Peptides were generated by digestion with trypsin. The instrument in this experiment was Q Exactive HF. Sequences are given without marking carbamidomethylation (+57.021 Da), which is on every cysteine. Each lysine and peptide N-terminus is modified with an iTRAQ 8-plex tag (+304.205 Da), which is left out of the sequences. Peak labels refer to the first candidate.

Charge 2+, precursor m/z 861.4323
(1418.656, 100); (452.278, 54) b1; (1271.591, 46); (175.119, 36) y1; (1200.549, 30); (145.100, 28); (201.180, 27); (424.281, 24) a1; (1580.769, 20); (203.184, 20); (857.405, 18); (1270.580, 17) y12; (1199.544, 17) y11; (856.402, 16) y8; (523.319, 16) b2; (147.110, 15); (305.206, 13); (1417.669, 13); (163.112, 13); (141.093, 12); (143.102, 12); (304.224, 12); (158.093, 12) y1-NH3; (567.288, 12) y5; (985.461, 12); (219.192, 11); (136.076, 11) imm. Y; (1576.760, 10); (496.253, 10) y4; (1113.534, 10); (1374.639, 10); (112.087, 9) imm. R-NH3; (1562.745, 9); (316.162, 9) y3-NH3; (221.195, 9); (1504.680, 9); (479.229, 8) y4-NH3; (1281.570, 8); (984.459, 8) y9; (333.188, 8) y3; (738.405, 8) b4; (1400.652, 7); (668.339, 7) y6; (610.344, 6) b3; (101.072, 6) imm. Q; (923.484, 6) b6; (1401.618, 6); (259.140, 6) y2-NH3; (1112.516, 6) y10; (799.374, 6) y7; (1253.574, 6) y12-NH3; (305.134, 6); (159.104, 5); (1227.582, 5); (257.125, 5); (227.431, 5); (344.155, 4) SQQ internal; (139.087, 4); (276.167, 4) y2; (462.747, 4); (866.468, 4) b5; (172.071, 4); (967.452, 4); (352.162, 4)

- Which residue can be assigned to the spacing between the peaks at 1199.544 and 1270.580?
  The gap equals 71.036 and corresponds to alanine (A), which has a residue mass of 71.037.

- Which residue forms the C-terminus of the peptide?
  Arginine, written R.

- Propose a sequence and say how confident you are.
  1) FASQQGMTAYGTR - 99%

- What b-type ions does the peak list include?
  b1, b2, b3, b4, b5 and b6.

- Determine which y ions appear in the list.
  y1, y2, y3, y4, y5, y6, y7, y8, y9, y10, y11 and y12.